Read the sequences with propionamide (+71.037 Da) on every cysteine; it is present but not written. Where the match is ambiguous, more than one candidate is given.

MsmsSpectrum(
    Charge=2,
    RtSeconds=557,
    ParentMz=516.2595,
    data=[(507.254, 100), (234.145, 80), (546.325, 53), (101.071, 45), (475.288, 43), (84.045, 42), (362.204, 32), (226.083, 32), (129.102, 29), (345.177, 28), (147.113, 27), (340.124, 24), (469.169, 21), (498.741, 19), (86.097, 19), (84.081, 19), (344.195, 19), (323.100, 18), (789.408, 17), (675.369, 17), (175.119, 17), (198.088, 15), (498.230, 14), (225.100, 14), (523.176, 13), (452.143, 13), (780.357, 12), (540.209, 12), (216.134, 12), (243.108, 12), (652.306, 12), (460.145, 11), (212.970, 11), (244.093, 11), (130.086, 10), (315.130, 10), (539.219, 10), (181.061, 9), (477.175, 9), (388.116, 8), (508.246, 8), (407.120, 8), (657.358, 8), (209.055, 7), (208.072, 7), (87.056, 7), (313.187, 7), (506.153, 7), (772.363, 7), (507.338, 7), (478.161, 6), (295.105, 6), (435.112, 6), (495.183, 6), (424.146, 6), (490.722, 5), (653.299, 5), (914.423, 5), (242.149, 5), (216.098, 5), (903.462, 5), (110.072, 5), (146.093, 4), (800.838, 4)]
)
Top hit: QNNEALQSK (0.99)
PTMs: none | Formula: C41H70N14O17 | Calculated monoisotopic mass: 1030.5043 Da | Intensity explained: 76% | Backbone bonds with an ion: 8 of 8 | Protein: 2,4-dienoyl-CoA reductase [(3E)-enoyl-CoA-producing], mitochondrial (DECR1, A0A3Q1LNW7) | Position in protein: 28-36 | Organism: Bos taurus | Precursor neutral mass: 1030.504 Da | Residues whose order the peaks leave open: none
Marked peaks: y1 at 147.113, y2 at 234.145, y3 at 362.204, y4 at 475.288, y5 at 546.325, y6 at 675.369, y7 at 789.408, y8 at 903.462, b2 at 243.108, y1-H2O at 129.102, y1-NH3 at 130.086, y2-H2O at 216.134, y3-H2O at 344.195, y3-NH3 at 345.177, y6-H2O at 657.358, b2-H2O at 225.100, b2-NH3 at 226.083, b3-NH3 at 340.124, b4-NH3 at 469.169, b5-H2O at 539.219, b5-NH3 at 540.209, b6-H2O at 652.306, b7-H2O at 780.357, a1 at 101.071, p-H2O^2 at 507.254, int. QS-H2O at 198.088, int. QS at 216.098, int. LQ at 242.149, int. NE at 244.093, int. ALQ at 313.187, int. NEA at 315.130, immonium E-H2O at 84.045, immonium K-NH3 at 84.081, immonium L/I at 86.097, immonium N at 87.056

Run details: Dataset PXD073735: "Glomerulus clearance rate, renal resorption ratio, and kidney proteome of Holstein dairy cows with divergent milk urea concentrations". This sample is of Bos taurus origin. Experimental condition: strain: German Holstein; material: kidney cortex and medulla; medium: total mixed ration, 15% crude protein. Cleaved with trypsin. What were the spectra measured on? Q Exactive HF.